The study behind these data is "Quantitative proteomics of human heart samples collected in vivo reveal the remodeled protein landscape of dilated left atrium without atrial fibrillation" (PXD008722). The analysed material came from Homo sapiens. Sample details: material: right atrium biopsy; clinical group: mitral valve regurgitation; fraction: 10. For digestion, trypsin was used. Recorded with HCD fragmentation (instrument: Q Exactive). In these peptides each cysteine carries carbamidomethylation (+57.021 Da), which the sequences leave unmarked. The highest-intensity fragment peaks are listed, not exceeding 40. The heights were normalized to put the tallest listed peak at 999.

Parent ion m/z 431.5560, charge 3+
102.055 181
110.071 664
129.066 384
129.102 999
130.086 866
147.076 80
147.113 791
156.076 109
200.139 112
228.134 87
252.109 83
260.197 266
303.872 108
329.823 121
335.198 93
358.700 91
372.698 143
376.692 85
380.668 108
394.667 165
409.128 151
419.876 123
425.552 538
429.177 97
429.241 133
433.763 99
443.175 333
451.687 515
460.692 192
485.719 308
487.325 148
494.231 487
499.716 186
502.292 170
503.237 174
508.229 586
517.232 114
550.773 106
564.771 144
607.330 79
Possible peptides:
#1 ECHKNHNILK (confidence 99%)
PTMs: only the fixed ones; Chemical formula: C54H89N19O16S; Calculated monoisotopic mass: 1291.6455 Da; Precursor error: +0.5 ppm; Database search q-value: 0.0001; Protein's organism: Homo sapiens; Precursor neutral mass: 1291.646 Da
Ions assigned: 102.055 -> a1; 110.071 -> imm(H); 129.102 -> y1-H2O; 130.086 -> y1-NH3; 147.113 -> y1; 200.139 -> internal-NI-CO; 228.134 -> internal-NI; 252.109 -> internal-NH; 260.197 -> y2; 335.198 -> y8^3+; 394.667 -> b6-H2O^2+; 409.128 -> b3-H2O; 425.552 -> precursor-H2O^3+; 433.763 -> y7^2+; 451.687 -> b7-H2O^2+; 460.692 -> b7^2+; 487.325 -> y4; 502.292 -> y8^2+; 508.229 -> b8-H2O^2+; 517.232 -> b8^2+; 564.771 -> b9-H2O^2+